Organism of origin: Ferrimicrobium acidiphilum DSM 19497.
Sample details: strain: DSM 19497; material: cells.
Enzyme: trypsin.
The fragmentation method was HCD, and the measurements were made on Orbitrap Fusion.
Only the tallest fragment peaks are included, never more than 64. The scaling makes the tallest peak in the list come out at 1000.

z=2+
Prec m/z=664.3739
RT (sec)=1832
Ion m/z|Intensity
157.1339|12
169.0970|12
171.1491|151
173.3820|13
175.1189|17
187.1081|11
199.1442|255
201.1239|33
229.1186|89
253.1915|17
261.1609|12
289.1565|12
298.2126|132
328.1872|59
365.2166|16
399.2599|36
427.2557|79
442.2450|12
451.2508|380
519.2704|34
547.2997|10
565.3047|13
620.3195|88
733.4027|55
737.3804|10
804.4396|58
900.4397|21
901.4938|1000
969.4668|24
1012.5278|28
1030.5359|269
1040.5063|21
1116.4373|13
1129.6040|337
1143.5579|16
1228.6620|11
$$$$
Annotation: 175.12 y1; 519.27 y4; 620.32 y5; 733.40 y6; 804.44 y7; 901.49 y8; 451.25 y8 2+; 1030.54 y9; 1129.60 y10; 565.30 y10 2+; 1228.66 y11; 199.14 b2; 298.21 b3; 427.26 b4; 442.25 y8-H2O 2+; 1012.53 y9-H2O; 171.15 a2; 399.26 a4; 169.10 int(PA); 201.12 int(VE-CO); 229.12 int(VE); 328.19 int(VVE)
Putative peptide: VVVEPALTC(+57.02)AIR [99%]
Modified residues: carbamidomethylation on C9 | Calculated monoisotopic mass: 1326.7330 Da | Cleavages seen: 9 of 11 | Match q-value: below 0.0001 | Measured neutral mass: 1326.733 Da